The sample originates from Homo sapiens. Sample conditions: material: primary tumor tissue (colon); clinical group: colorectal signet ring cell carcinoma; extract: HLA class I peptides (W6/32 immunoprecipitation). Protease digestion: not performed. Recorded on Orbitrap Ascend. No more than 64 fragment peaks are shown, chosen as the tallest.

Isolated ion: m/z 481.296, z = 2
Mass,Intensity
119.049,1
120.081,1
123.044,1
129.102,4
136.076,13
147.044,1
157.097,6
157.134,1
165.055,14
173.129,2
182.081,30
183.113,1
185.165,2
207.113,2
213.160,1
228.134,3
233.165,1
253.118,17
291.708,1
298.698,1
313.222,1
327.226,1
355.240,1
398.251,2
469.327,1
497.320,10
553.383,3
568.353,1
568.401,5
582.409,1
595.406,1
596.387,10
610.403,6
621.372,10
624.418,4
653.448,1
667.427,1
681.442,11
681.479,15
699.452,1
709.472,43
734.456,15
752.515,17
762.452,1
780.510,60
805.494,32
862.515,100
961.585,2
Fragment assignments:
182.081	y1 +Y
253.118	y2 +A
621.372	y5 +RVL
734.456	y6 +L
805.494	y7 +A
862.515	y8 +G
157.097	b2 +VG
228.134	b3 +A
497.320	b5 +LR
596.387	b6 +V
298.698	b6 2+
709.472	b7 +L
355.240	b7 2+
780.510	b8 +A
129.102	a2
469.327	a5
681.479	a7
752.515	a8
961.585	parent
185.165	internal VL-CO
213.160	internal VL
398.251	internal GALR
136.076	imm(Y)
Best hit: VGALRVLAY, very high, 99%
Formula: C45H76N12O11
Share of listed intensity explained: 85%
Bond coverage: 8 of 8
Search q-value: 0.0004
Protein: Monocyte differentiation antigen CD14 (CD14, P08571)
Protein positions: 107-115
Neutral mass: 960.577 Da